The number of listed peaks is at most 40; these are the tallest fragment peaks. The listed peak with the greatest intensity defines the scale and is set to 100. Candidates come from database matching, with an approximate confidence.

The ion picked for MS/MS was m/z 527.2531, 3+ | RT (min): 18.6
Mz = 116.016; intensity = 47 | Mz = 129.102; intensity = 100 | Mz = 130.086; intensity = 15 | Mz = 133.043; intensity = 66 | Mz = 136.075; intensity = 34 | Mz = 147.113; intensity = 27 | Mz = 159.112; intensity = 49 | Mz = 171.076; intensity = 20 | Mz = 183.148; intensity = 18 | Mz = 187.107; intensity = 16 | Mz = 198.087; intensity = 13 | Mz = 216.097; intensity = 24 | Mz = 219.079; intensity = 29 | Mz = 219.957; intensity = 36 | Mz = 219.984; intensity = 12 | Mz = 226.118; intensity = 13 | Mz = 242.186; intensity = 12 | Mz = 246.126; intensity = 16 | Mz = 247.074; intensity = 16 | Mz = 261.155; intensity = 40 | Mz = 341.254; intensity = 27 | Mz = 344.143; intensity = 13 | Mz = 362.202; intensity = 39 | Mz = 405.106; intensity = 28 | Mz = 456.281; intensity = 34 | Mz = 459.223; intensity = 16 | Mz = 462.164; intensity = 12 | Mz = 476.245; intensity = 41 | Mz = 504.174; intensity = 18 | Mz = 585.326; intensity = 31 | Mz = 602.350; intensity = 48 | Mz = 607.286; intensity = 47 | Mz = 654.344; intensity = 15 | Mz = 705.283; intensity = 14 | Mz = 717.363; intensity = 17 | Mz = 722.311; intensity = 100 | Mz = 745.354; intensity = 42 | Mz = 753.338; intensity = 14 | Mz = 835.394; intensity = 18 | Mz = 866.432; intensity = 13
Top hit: KIVDEC[Carbamidomethyl]IDMNTNK - confident, 99%
Mods: carbamidomethylation on C6
Calculated monoisotopic mass: 1578.7382 Da
Mass error: -0.4 ppm
Cleavages seen: 11 of 12
Neutral mass: 1578.737 Da
Order taken from the database: K1-I2
What each peak is: 129.102 y1-H2O, 722.311 y6, 133.043 immonium C(cam), 607.286 y5, 745.354 b6, 476.245 y4, 261.155 y2, 362.202 y3, 456.281 b4, 585.326 b5, 219.079 internal DM-CO, 405.106 internal DEC[Carbamidomethyl], 147.113 y1, 341.254 b3, 216.097 internal NT, 504.174 internal VDEC[Carbamidomethyl], 835.394 y7, 717.363 a6, 459.223 y4-NH3, 247.074 internal DM, 130.086 y1-NH3, 705.283 y6-NH3, 344.143 internal VDE, 198.087 internal NT-H2O, 462.164 internal DMNT, 242.186 b2

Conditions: This sample is of Plasmodium falciparum 3D7 origin. The sample: genotype: episomal PfRbx1-myc expression; treatment: Myc-Trap immunoprecipitation; extract: anti-Myc immunoprecipitate eluate. Enzyme: trypsin. Spectra were recorded on Q Exactive HF using HCD fragmentation.